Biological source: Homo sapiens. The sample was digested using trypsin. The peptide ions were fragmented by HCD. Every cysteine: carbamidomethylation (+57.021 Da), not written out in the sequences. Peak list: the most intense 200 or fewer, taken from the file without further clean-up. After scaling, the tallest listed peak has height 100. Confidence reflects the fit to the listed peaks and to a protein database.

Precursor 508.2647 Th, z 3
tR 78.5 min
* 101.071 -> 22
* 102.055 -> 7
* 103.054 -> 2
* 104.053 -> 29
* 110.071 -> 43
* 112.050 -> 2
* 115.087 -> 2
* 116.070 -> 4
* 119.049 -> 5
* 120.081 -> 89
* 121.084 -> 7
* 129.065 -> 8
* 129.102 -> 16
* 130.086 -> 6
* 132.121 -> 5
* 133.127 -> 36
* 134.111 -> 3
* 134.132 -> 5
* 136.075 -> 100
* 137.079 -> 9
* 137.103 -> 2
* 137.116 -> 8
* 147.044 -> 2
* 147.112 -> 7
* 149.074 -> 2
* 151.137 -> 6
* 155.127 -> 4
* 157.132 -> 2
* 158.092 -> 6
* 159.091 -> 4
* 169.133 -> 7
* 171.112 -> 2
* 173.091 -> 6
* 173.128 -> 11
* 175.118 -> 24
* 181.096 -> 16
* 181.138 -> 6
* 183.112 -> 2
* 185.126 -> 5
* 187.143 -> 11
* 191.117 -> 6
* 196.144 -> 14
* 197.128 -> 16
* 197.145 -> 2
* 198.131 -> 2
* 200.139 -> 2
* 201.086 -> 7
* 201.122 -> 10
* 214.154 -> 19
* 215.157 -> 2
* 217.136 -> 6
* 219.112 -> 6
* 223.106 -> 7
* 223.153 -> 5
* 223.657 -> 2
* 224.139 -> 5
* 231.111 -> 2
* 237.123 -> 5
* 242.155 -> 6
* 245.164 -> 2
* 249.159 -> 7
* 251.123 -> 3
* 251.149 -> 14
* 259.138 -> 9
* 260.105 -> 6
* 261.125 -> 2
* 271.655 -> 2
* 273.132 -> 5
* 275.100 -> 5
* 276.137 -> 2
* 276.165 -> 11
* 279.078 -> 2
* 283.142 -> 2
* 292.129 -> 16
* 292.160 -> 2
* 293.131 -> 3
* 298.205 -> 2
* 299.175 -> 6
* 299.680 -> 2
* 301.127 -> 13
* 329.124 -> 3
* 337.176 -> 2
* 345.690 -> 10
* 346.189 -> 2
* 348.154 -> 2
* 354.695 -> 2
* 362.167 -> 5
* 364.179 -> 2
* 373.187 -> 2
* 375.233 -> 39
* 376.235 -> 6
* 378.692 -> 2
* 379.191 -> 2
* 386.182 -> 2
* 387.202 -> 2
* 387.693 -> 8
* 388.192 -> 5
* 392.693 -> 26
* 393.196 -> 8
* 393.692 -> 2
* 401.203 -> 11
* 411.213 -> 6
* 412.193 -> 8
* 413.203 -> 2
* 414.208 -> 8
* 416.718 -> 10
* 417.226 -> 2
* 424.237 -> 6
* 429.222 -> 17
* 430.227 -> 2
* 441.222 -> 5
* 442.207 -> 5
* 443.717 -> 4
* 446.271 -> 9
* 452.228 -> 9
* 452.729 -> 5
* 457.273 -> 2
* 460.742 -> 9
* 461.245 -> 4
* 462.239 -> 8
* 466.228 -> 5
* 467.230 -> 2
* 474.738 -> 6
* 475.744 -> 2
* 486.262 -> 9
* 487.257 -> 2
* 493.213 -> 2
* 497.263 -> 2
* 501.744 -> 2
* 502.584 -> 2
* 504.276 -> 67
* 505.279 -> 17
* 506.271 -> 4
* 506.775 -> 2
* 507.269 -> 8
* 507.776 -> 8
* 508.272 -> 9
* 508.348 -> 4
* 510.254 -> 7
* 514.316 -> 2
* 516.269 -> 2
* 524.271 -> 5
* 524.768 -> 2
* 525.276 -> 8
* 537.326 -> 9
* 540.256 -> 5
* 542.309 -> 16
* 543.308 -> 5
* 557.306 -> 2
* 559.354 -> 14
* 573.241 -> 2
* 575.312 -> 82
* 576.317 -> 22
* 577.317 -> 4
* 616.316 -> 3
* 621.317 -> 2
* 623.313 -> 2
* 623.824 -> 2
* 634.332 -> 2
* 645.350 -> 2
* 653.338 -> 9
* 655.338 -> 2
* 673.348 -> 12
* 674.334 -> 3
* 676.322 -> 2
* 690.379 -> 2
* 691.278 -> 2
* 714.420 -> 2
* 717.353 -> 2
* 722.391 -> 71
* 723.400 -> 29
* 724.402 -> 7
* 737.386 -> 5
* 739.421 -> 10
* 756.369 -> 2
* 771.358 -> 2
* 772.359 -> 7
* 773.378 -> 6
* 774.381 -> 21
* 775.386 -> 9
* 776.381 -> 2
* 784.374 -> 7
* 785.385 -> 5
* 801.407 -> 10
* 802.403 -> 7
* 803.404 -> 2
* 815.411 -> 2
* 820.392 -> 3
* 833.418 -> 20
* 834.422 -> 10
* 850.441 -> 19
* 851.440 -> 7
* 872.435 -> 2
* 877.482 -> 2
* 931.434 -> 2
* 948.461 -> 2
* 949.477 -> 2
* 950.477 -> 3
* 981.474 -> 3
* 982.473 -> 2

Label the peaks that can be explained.
immonium Q at 101.071; immonium E at 102.055; immonium M at 104.053; immonium H at 110.071; immonium F at 120.081; immonium F iso1 at 121.084; immonium Y at 136.075; immonium Y iso1 at 137.079; y1-NH3+ at 158.092; internal AE-CO at 173.091; internal VT-CO at 173.128; y1+ at 175.118; internal VT-H2O at 183.112; internal FA-CO at 191.117; internal AE at 201.086; internal VT at 201.122; internal FA at 219.112; internal HL-CO at 223.153; internal HL at 251.149; y2-NH3+ at 259.138; internal MQ at 260.105; b4++ at 271.655; internal YH-CO at 273.132; y2+ at 276.165; b2+ at 292.160; internal YH at 301.127; b5++ at 337.176; internal FAE at 348.154; internal LMQ at 373.187; y3+ at 375.233; y3+ iso1 at 376.235; b6-NH3++ at 392.693; b6-NH3++ iso1 at 393.196; b6++ at 401.203; b3-H2O+ at 411.213; b3-NH3+ at 412.193; y7-H2O++ at 416.718; b3+ at 429.222; b3+ iso1 at 430.227; b7-NH3++ at 466.228; b7++ at 474.738; y4-H2O+ at 486.262; y4-NH3+ at 487.257; b8-NH3++ at 501.744; parent-NH3+++ at 502.584; y4+ at 504.276; y4+ iso1 at 505.279; b8++ at 510.254; b4-NH3+ at 525.276; b4+ at 542.309; b4+ iso1 at 543.308; y5-H2O+ at 557.306; y5+ at 575.312; y5+ iso1 at 576.317; y5+ iso2 at 577.317; y10++ at 616.316; a5+ at 645.350; b5-H2O+ at 655.338; b5+ at 673.348; y6+ at 722.391; y6+ iso1 at 723.400; y6+ iso2 at 724.402; b6-NH3+ at 784.374; b6+ at 801.407; y7-NH3+ at 833.418; y7-NH3+ iso1 at 834.422; y7+ at 850.441; y7+ iso1 at 851.440; b7-NH3+ at 931.434; b7+ at 948.461; y8+ at 981.474; y8+ iso1 at 982.473

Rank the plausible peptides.
1. KYHLMQFAEVTR - 0.99

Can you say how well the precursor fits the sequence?
Theory gives m/z 508.2660; the error is then -2.6 ppm.

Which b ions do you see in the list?
b2, b3, b4, b5, b6, b7 and b8.

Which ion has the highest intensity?
That's immonium Y at m/z 136.075, in other words the immonium ion of tyrosine.

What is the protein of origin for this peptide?
PCI domain-containing protein 2 (PCID2, Q5JVF3), residues 273 to 284.